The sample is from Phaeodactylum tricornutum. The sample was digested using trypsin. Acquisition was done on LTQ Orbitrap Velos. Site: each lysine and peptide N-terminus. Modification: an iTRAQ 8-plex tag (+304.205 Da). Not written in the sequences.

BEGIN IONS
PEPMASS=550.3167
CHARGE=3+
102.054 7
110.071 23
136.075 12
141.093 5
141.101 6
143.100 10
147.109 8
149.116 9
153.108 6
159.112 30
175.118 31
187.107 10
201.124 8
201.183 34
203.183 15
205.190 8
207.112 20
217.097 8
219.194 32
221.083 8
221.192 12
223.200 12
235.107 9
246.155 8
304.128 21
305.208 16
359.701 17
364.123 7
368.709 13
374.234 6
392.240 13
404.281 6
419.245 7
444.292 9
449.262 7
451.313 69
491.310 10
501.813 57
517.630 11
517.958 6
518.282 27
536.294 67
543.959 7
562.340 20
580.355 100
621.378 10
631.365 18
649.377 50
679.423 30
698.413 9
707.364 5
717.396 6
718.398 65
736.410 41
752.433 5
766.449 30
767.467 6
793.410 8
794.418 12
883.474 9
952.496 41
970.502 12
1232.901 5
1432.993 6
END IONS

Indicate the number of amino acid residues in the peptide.
Number of residues: 10.

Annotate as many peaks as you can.
y1 +K at 451.313 | y2 +E at 580.355 | y3 +V at 679.423 | y4 +S at 766.449 | b1 +S at 392.240 | b2 +G at 449.262 | b3 +S at 536.294 | b4 +I at 649.377 | b5 +S at 736.410 | b6 +F at 883.474 | b7 +S at 970.502 | y2-H2O at 562.340 | b3-H2O at 518.282 | b4-H2O at 631.365 | b5-H2O at 718.398 | b7-H2O at 952.496 | a4 at 621.378 | SV-CO internal at 159.112 | SV internal at 187.107 | SF-CO internal at 207.112 | SF-H2O internal at 217.097 | SF internal at 235.107 | immonium E at 102.054 | intact tag at 305.208

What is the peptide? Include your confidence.
SGSISFSVEK
Confidence in the match: 99%

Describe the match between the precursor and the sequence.
Calc. m/z 550.3170, error -0.6 ppm.

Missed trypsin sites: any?
No missed sites.